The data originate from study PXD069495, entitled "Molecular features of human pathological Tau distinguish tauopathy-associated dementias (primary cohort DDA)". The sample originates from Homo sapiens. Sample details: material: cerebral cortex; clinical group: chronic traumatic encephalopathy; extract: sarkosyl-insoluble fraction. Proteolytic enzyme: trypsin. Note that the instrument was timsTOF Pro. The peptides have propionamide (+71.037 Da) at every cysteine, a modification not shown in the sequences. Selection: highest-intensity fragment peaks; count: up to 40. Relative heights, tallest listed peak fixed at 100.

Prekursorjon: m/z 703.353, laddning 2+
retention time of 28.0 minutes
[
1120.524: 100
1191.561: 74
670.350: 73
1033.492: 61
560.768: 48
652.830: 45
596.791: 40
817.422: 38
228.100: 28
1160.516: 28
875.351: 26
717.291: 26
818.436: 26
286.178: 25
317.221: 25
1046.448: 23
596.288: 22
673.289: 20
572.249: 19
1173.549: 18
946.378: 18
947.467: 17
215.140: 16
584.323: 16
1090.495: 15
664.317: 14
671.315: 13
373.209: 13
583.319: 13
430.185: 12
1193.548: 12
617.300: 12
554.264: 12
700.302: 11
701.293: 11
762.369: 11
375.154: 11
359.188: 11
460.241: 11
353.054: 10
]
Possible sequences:
  TLASSEFSHEAVK	very high, 99%
Molecular formula: C61H96N16O22 | Intensity explained: 61% | Bonds covered: 10 of 12 | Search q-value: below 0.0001 | Specificity: one end was not made by the enzyme | Residues whose order the peaks leave open: H9-E10, V12-K13
Ion assignments: 215.140: b2+ | 286.178: b3+ | 317.221: y3+ | 373.209: b4+ | 375.154: ASSE internal | 460.241: b5+ | 560.768: y10++ | 583.319: y5+ | 596.288: y11++ | 652.830: y12++ | 670.350: y6+ | 817.422: y7+ | 1033.492: y9+ | 1120.524: y10+ | 1160.516: b11+ | 1173.549: y11-H2O+ | 1191.561: y11+